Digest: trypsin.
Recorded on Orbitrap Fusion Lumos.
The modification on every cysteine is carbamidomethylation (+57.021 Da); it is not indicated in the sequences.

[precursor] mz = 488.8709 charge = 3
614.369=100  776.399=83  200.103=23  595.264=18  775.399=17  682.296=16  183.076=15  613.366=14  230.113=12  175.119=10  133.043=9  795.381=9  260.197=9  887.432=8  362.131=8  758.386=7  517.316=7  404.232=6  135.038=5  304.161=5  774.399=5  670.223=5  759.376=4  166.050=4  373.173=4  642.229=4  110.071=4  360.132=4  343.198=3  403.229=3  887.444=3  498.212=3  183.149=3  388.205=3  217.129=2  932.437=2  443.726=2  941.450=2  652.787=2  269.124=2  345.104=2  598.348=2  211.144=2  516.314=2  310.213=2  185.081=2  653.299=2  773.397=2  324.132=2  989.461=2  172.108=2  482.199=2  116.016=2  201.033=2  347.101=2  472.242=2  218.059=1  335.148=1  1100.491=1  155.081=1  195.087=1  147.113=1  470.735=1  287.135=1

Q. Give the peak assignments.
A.
* 175.119 = y1 +R
* 335.148 = y2 +C
* 498.212 = y3 +Y
* 595.264 = y4 +P
* 682.296 = y5 +S
* 795.381 = y6 +L
* 932.437 = y7 +H
* 989.461 = y8 +G
* 652.787 = y11 2+ +GEE
* 218.059 = b2 +CG
* 347.101 = b3 +E
* 670.223 = b6 +EGH
* 1100.491 = y9-H2O
* 133.043 = a1
* 642.229 = a6
* 110.071 = H immonium

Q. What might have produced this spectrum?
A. CGEEGHLSPYCR
Conf.: very high

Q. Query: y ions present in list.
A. y1, y2, y3, y4, y5, y6, y7, y8 and y11.

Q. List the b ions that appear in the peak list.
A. b2, b3 and b6.

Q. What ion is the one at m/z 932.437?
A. m/z 932.437: y7, the last 7 residues (HLSPYCR), charge 1+.

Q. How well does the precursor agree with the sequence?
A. That is an error of -0.9 ppm, since the calculated m/z is 488.8713.